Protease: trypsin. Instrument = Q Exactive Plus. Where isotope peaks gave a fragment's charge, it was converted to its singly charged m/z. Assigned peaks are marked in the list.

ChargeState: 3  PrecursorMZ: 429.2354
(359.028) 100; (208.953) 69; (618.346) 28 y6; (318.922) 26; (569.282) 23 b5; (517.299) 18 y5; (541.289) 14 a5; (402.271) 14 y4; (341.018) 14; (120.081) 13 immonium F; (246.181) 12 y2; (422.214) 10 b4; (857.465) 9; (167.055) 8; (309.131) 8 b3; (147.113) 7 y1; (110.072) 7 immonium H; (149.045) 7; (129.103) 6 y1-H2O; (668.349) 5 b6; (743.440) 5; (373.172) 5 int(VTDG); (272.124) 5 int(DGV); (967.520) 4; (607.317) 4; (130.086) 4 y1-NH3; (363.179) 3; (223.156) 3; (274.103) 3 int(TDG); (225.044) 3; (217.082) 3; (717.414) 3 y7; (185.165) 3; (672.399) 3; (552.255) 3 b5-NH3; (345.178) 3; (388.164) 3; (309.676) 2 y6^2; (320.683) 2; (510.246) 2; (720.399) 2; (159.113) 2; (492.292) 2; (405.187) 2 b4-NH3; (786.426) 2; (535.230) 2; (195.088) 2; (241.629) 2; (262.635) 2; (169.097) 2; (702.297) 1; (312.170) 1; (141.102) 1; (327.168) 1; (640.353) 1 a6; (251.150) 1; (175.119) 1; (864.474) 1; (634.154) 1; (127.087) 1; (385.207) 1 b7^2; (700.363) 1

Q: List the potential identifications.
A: NGHLFVTDGVVK (prob. 0.99)